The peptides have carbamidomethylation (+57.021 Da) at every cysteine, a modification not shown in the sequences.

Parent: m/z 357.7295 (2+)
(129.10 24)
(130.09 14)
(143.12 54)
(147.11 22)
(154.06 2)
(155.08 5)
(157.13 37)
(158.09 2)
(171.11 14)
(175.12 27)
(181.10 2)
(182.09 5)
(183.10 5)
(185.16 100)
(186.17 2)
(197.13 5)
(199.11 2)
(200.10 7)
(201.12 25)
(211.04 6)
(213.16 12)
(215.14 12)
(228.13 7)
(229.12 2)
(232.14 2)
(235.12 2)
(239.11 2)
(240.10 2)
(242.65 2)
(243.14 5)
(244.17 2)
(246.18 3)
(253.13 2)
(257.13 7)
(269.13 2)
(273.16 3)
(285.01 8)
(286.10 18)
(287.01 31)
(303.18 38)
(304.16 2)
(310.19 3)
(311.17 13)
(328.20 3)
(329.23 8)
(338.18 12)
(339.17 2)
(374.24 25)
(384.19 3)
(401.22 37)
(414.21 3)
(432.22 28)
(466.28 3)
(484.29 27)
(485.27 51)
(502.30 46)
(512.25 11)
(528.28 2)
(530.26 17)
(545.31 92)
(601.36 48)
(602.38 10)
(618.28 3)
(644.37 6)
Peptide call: LVQAGVK
Posterior probability: 98%
Theoretical neutral mass: 713.4436 Da | Precursor error: +1.2 ppm | Share of listed intensity explained: 27% | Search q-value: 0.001 | Species: Brucella abortus
Annotated peaks:
| m/z | ion |
|---|---|
| 129.10 | y1-H2O |
| 130.09 | y1-NH3 |
| 147.11 | y1 |
| 213.16 | b2 |
| 228.13 | internal AGV |
| 246.18 | y2 |
| 257.13 | internal QAG |
| 374.24 | y4 |
| 485.27 | y5-NH3 |
| 502.30 | y5 |
| 601.36 | y6 |

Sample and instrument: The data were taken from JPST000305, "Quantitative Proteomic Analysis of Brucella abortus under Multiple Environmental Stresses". Organism(s): Brucella abortus. Conditions of this sample: strain: 104-M; material: cells. The peptides result from digestion with trypsin. Spectra were acquired on Q Exactive.